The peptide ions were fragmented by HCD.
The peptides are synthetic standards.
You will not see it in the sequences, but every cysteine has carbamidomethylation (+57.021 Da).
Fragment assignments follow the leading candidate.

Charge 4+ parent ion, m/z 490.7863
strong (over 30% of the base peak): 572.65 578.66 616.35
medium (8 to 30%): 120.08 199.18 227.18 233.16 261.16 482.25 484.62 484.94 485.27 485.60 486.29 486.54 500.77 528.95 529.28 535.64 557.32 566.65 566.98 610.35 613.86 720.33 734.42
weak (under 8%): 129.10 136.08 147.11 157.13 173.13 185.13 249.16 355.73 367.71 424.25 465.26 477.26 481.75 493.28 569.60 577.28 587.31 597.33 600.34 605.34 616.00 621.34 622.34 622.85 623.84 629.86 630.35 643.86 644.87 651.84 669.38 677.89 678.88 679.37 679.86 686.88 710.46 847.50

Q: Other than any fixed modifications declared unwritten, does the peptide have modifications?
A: None.

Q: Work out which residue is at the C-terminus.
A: Lysine (K).

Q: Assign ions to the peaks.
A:
147.11	y_1 +K
600.34	y_5
465.26	y_8^2 +LSE
500.77	y_9^2 +A
557.32	y_10^2 +L
613.86	y_11^2 +I
677.89	y_12^2 +Q
535.64	y_14^3 +HI
578.66	y_15^3 +E
616.35	y_16^3 +L
227.18	b_2 +IL
493.28	b_4 +EH
734.42	b_6 +IQ
367.71	b_6^2
847.50	b_7 +I
424.25	b_7^2
605.34	b_16^3
129.10	y_1-H2O
669.38	y_12-NH3^2
199.18	a_2
486.29	prec-H2O^4
486.54	prec-NH3^4
157.13	internal LA-CO
185.13	internal LA

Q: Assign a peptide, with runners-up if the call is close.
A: ILEHIQILALSEHKSTK, 0.99

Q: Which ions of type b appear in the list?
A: b2, b4, b6, b7 and b16.